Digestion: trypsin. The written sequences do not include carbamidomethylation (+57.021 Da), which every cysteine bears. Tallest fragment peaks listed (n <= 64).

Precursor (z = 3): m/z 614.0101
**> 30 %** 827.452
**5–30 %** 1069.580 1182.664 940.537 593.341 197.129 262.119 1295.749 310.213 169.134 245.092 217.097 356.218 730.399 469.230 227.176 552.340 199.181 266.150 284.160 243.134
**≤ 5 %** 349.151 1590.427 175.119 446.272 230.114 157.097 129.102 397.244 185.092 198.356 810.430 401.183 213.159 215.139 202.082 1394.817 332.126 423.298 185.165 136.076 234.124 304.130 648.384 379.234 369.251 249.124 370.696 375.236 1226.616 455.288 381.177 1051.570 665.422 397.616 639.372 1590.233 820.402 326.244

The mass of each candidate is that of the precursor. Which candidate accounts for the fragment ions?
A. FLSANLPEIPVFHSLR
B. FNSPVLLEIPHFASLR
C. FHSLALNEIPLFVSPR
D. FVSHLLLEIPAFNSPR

Result: B, FNSPVLLEIPHFASLR. b and y ions that find a matching peak: 2 for A, 13 for B, 1 for C and 1 for D.

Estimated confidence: 0.99
Peak annotations:
157.097 → internal SP-28
169.134 → internal PV-28
175.119 → y1
185.092 → internal SP
185.165 → internal VL-28
197.129 → internal PV
199.181 → internal LL-28
202.082 → internal NS
213.159 → internal VL
215.139 → internal LE-28
227.176 → internal LL
234.124 → a2
243.134 → internal LE
245.092 → b2-17
262.119 → b2
266.150 → internal SPV-18
284.160 → internal SPV
310.213 → internal PVL
326.244 → internal VLL
332.126 → b3-17
349.151 → b3
356.218 → internal LLE
375.236 → y3
397.244 → internal SPVL
423.298 → internal PVLL
446.272 → y4
455.288 → internal VLLE
552.340 → internal PVLLE
593.341 → y5
639.372 → y11-18(2+)
665.422 → internal PVLLEI
730.399 → y6
810.430 → y7-17
827.452 → y7
940.537 → y8
1051.570 → y9-18
1069.580 → y9
1182.664 → y10
1295.749 → y11
1394.817 → y12